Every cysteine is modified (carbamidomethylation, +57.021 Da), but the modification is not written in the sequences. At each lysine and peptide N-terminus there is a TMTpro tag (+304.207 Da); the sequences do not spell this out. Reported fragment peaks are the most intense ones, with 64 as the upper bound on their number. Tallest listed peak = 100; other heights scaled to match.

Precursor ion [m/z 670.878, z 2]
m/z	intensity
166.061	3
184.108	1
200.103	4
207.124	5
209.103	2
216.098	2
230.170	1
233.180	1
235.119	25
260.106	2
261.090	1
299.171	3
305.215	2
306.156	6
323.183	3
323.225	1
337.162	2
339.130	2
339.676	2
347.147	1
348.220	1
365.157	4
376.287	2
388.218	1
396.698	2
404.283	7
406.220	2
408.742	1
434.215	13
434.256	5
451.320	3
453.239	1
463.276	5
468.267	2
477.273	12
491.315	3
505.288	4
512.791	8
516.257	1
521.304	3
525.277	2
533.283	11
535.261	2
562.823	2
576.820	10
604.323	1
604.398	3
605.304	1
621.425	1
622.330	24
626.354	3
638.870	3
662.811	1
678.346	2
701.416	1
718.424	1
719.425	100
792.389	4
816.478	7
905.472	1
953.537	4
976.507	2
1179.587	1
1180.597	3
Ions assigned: 388.218 -> y4, 525.277 -> y5, 622.330 -> y6, 404.283 -> b1, 491.315 -> b2, 604.398 -> b3, 719.425 -> b4, 816.478 -> b5, 953.537 -> b6, 477.273 -> b6²⁺, 512.791 -> b7²⁺, 576.820 -> b8²⁺, 626.354 -> b9²⁺, 299.171 -> y3-H2O, 605.304 -> y6-NH3, 701.416 -> b4-H2O, 468.267 -> b6-H2O²⁺, 376.287 -> a1, 200.103 -> internal AQ, 207.124 -> internal PH-CO, 209.103 -> internal HA, 235.119 -> internal PH, 306.156 -> internal PHA, 337.162 -> internal HAQ, 434.215 -> internal PHAQ, 533.283 -> internal PHAQV, 305.215 -> whole tag
Putative peptide: VSLDPHAQVA
Posterior probability: 99%
Mods: only the fixed ones | Calculated mass: 1339.7421 Da | Bonds covered: 9 of 9 | From protein: Glycogen debranching enzyme (Agl, F8VPN4) | Protein's organism: Mus musculus | Measured neutral mass: 1339.741 Da | Cleavage: one end was not made by the enzyme | Stretches of unproven order: none

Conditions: Sampled organism(s): Mus musculus. Experimental condition: extract: streptavidin-enriched biotinylated proteins; fraction: fraction 4. The proteins were cleaved with trypsin. The data were collected using HCD fragmentation.